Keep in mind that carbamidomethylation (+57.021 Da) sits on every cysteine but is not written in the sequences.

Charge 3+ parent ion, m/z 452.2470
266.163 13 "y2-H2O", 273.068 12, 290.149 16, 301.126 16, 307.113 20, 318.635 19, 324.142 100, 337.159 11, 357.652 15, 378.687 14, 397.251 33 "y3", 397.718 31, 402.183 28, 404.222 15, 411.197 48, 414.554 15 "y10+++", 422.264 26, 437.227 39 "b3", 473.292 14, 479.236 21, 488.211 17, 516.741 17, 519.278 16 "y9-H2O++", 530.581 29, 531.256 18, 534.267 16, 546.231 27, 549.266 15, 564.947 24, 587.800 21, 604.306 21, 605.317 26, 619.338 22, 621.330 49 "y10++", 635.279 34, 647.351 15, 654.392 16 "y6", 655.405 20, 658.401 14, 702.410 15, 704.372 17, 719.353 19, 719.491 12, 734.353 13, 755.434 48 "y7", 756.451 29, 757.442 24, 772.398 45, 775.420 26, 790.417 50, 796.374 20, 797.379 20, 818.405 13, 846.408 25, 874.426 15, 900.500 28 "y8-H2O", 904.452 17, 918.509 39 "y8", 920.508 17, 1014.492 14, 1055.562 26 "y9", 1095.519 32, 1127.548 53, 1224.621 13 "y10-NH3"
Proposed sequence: IWHYTGSILHK
Estimated confidence: very strong
Mods: none
Calculated mass: 1353.7194 Da
Precursor error: -0.1 ppm
Share of listed intensity explained: 21%
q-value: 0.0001
Protein's organism: Homo sapiens
Neutral mass: 1353.719 Da
Stretches of unproven order: G6-I8, L9-K11

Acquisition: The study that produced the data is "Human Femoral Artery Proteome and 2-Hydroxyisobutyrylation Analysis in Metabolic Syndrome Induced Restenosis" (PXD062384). In terms of species, the sample is from Homo sapiens. Peptides were generated by digestion with trypsin. These spectra were measured on timsTOF Pro. The software merged each recognised isotope cluster into one peak at charge 1.